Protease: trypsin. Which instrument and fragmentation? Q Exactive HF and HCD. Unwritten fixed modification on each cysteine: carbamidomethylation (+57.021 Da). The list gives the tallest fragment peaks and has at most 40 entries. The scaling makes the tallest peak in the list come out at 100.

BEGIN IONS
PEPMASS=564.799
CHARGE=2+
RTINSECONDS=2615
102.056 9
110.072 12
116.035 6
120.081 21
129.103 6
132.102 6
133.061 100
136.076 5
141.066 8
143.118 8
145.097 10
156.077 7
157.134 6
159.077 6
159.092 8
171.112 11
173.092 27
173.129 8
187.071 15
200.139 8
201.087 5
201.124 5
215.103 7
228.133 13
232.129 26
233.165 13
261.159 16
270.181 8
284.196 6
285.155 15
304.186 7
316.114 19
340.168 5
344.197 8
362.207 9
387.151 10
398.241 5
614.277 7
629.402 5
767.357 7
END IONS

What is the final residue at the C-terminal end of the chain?
That is asparagine (N).

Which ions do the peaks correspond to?
| m/z | ion |
|---|---|
| 133.061 | y1 |
| 232.129 | y2 |
| 187.071 | b2 |
| 316.114 | b3 |
| 387.151 | b4 |
| 614.277 | b6 |
| 116.035 | y1-NH3 |
| 215.103 | y2-NH3 |
| 767.357 | b8-NH3 |
| 159.077 | a2 |
| 143.118 | int. IG-CO |
| 171.112 | int. IG |
| 173.092 | int. EA-CO |
| 200.139 | int. LN-CO |
| 201.087 | int. EA |
| 228.133 | int. LN |
| 270.181 | int. GLV |
| 284.196 | int. IGL |
| 285.155 | int. NIG |
| 398.241 | int. LNIG |
| 102.056 | immonium E |

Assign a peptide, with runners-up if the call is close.
1) ADEALNIGLVN [0.99]

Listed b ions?
b2, b3, b4 and b6.

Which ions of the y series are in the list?
y1 and y2.